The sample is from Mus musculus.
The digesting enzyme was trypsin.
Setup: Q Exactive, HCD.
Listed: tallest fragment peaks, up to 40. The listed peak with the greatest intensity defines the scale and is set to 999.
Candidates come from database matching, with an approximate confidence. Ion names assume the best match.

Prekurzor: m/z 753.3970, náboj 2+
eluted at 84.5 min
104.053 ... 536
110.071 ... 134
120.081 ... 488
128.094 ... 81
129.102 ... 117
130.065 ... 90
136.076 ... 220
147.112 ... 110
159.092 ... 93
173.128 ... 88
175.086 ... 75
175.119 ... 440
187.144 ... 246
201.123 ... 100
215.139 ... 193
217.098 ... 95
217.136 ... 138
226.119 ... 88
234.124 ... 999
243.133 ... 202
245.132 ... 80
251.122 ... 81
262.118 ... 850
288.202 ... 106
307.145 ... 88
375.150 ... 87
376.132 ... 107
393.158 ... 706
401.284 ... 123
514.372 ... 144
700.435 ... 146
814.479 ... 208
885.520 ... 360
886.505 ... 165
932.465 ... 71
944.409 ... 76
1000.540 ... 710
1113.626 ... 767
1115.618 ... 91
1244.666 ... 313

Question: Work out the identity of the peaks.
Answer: y1 175.119; y2 288.202; y3 401.284; y4 514.372; y6 700.435; y7 814.479; y8 885.520; y9 1000.540; y10 1113.626; y11 1244.666; b2 262.118; b3 393.158; b3-H2O 375.150; b3-NH3 376.132; a2 234.124; internal-EL-CO 215.139; internal-ML-CO 217.136; internal-EL 243.133; internal-ML 245.132; imm(M) 104.053; imm(F) 120.081

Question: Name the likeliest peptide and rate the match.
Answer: NFMLDANGELLIR (prob. 99%)

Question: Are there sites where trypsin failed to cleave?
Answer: Missed cleavages: none.

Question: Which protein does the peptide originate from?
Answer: Contactin-1 (Cntn1, P12960), residues 561 to 573.

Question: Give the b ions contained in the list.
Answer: b2 and b3.

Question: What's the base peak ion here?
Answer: Identity of m/z 234.124: a2 - the first 2 residues (NF), charge 1+, minus CO.